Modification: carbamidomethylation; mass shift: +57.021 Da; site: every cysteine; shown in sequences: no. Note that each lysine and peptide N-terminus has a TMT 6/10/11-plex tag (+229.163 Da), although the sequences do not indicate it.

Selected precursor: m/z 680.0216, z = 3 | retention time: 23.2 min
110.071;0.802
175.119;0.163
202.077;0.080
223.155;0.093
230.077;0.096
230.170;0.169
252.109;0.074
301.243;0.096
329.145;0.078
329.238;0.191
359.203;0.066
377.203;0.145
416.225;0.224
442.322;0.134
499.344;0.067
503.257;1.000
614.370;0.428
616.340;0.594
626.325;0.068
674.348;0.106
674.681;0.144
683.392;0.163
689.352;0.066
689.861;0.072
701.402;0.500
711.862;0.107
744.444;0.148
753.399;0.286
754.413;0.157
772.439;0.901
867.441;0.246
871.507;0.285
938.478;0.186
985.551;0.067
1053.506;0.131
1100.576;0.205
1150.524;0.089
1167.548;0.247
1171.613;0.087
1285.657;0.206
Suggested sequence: VLGDSAVNDANHISGPSR, very strong
Mods: only the fixed ones; Elemental formula: C82[13C]4H141N26[15N]O30; Calculated mass: 2037.0442 Da; Matched intensity: 94%; Cleavages seen: 16 of 17; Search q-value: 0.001; Precursor neutral mass: 2037.043 Da; Order taken from the database: P16-S17
Marked peaks:
110.071;0.802 (imm H)
175.119;0.163 (y1)
202.077;0.080 (unassigned)
223.155;0.093 (unassigned)
230.077;0.096 (internal-ND)
230.170;0.169 (whole tag)
252.109;0.074 (internal-NH)
301.243;0.096 (a1)
329.145;0.078 (internal-VND)
329.238;0.191 (b1)
359.203;0.066 (y3)
377.203;0.145 (y7++)
416.225;0.224 (y4)
442.322;0.134 (b2)
499.344;0.067 (b3)
503.257;1.000 (y5)
614.370;0.428 (b4)
616.340;0.594 (y6)
626.325;0.068 (unassigned)
674.348;0.106 (precursor-NH3+++)
674.681;0.144 (precursor-NH3+++ isotope)
683.392;0.163 (b5-H2O)
689.352;0.066 (unassigned)
689.861;0.072 (unassigned)
701.402;0.500 (b5)
711.862;0.107 (b12++)
744.444;0.148 (a6)
753.399;0.286 (y7)
754.413;0.157 (unassigned)
772.439;0.901 (b6)
867.441;0.246 (y8)
871.507;0.285 (b7)
938.478;0.186 (y9)
985.551;0.067 (b8)
1053.506;0.131 (y10)
1100.576;0.205 (b9)
1150.524;0.089 (y11-NH3)
1167.548;0.247 (y11)
1171.613;0.087 (b10)
1285.657;0.206 (b11)

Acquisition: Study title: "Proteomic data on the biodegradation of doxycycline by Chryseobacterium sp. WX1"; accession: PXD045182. Source species: Chryseobacterium sp. P567. Sample conditions: strain: WX1; material: cells; time: 24 h; medium: doxycycline degradation medium. Digestion enzyme: trypsin. MS instrument: Orbitrap Exploris 480 | fragmentation: HCD.